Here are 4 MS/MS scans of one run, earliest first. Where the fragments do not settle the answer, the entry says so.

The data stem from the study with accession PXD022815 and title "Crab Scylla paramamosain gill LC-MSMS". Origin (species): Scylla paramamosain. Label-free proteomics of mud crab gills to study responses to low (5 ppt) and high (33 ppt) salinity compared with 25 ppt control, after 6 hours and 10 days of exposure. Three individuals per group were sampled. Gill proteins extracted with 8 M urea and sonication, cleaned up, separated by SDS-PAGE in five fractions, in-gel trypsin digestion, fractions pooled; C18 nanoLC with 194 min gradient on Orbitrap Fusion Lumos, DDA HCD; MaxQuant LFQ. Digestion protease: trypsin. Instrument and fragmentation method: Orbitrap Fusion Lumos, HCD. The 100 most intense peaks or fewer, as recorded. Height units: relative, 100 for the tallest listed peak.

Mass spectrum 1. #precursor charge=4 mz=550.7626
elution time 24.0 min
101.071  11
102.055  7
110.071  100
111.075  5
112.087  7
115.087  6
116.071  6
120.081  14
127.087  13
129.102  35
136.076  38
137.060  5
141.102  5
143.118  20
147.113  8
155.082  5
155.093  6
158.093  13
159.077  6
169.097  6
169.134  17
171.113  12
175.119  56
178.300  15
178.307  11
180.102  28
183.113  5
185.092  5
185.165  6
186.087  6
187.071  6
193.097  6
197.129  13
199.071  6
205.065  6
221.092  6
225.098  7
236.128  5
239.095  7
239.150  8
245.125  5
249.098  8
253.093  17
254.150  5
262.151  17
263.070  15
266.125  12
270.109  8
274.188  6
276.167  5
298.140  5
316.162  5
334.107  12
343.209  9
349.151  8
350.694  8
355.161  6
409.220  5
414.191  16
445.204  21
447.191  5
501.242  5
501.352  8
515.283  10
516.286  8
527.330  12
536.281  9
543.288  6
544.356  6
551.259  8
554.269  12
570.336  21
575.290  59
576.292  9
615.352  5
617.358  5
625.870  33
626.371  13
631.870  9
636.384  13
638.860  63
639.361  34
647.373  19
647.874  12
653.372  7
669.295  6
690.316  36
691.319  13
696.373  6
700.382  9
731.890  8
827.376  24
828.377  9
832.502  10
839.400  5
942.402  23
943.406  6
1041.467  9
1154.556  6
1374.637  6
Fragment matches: [(175.119, "y1"), (276.167, "y2"), (575.290, "y5"), (690.316, "y6"), (827.376, "y7"), (414.191, "y7++"), (942.402, "y8"), (1041.467, "y9"), (1154.556, "y10"), (1374.637, "y12"), (447.191, "b4"), (158.093, "y1-NH3"), (501.242, "y4-NH3"), (197.129, "b2-CH4SO"), (334.107, "internal M[+15.9949]DA"), (349.151, "internal QGY"), (101.071, "Q immonium"), (110.071, "H immonium"), (112.087, "R-NH3 immonium"), (136.076, "Y immonium"), (111.075, "H immonium iso1"), (576.292, "y5 iso1"), (691.319, "y6 iso1"), (828.377, "y7 iso1"), (943.406, "y8 iso1")]
Best match: IM[+15.9949]DAIHQGYLVDHDGNQTR picked at isotope +1
Assignment confidence: near certain, 98%
Calculated monoisotopic mass: 2198.0175 Da
Neutral mass: 2199.021 Da (M+1 peak)

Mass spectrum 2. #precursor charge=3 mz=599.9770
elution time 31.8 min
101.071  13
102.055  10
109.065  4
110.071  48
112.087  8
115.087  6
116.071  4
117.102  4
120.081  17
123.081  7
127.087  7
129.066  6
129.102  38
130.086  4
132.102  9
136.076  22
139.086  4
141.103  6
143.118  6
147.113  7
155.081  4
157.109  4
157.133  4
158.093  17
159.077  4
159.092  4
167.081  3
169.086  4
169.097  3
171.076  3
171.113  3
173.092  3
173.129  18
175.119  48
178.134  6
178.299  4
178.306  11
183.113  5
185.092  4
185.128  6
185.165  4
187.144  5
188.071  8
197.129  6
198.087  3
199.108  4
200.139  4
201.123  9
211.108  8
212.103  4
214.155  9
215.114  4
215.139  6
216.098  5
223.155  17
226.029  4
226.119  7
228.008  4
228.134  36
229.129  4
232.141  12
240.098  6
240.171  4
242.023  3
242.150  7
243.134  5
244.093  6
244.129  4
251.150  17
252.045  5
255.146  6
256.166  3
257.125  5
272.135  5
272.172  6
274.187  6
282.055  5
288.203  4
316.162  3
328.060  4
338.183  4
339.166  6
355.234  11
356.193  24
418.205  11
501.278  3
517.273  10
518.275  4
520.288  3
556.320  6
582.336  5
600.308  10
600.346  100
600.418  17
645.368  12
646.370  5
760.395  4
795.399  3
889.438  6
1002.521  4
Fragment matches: [(175.119, "y1"), (232.141, "y2"), (418.205, "y4"), (517.273, "y5"), (645.368, "y6"), (760.395, "y7"), (889.438, "y8"), (1002.521, "y9"), (251.150, "b2"), (338.183, "b3"), (795.399, "b7"), (157.109, "y1-H2O"), (158.093, "y1-NH3"), (215.114, "y2-NH3"), (520.288, "b5-H2O"), (223.155, "a2"), (244.093, "internal GEG"), (101.071, "Q immonium"), (102.055, "E immonium"), (110.071, "H immonium"), (112.087, "R-NH3 immonium"), (518.275, "y5 iso1"), (646.370, "y6 iso1")]
Best match: HLSISQELEDKVGEGR picked at isotope +1
Assignment confidence: near certain, 99%
Calculated monoisotopic mass: 1795.9064 Da
Neutral mass: 1796.909 Da (M+1 peak)

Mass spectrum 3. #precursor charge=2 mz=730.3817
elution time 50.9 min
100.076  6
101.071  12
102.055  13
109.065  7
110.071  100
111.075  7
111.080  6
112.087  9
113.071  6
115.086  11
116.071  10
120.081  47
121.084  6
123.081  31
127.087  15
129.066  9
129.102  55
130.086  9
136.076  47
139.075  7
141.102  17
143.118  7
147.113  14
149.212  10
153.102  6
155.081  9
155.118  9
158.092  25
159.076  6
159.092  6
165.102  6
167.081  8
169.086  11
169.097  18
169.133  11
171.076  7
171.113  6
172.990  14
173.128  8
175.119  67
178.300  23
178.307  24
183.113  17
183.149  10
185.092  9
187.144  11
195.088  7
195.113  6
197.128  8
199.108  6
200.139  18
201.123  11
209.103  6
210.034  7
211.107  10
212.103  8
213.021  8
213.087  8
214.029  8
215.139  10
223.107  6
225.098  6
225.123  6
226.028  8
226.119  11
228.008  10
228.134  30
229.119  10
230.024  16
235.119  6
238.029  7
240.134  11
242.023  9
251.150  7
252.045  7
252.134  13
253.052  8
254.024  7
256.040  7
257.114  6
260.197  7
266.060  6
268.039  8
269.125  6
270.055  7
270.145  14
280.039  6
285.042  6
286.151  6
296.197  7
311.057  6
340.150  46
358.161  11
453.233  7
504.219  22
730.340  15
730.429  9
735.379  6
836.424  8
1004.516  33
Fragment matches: [(175.119, "y1"), (735.379, "y5"), (836.424, "y6"), (1004.516, "y8"), (228.134, "b2"), (158.092, "y1-NH3"), (286.151, "y2-NH3"), (504.219, "y3-NH3"), (211.107, "b2-NH3"), (200.139, "a2"), (101.071, "Q immonium"), (112.087, "R-NH3 immonium"), (159.092, "W immonium")]
Best match: LNIDPATITW[+31.9898]QR
Assignment confidence: toss-up, 40%
Neutral mass: 1458.749 Da

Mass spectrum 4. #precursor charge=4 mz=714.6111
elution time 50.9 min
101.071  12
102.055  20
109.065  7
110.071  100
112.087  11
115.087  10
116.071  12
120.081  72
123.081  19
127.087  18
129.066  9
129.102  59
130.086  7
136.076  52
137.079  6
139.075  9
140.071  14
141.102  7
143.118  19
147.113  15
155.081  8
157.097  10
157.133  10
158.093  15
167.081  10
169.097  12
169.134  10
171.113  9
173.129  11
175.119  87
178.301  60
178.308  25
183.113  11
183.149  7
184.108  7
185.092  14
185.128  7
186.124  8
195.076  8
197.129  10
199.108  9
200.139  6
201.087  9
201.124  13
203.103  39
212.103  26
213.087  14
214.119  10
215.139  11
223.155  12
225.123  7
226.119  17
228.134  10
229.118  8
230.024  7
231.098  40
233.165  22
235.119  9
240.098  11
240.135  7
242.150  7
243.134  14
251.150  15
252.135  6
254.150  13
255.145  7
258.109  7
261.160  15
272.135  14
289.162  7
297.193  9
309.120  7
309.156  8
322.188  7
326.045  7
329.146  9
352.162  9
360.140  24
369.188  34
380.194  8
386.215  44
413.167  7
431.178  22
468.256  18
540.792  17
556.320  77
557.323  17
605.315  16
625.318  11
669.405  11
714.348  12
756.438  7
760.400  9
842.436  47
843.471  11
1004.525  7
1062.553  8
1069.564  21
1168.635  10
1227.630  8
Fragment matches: [(175.119, "y1"), (289.162, "y2"), (386.215, "y3"), (556.320, "y5"), (669.405, "y6"), (756.438, "y7"), (843.471, "y8"), (231.098, "b2"), (360.140, "b3"), (431.178, "b4"), (1227.630, "b11"), (158.093, "y1-NH3"), (272.135, "y2-NH3"), (369.188, "y3-NH3"), (213.087, "b2-H2O"), (413.167, "b4-H2O"), (605.315, "b11-H2O++"), (203.103, "a2"), (380.194, "internal ELH"), (101.071, "Q immonium"), (102.055, "E immonium"), (110.071, "H immonium"), (112.087, "R-NH3 immonium"), (120.081, "F immonium"), (557.323, "y5 iso1")]
Best match: TEEAIQQGKELHIEEFESSLGLPNR picked at isotope +1
Assignment confidence: very likely, 90%
Calculated monoisotopic mass: 2853.4145 Da
Neutral mass: 2854.415 Da (M+1 peak)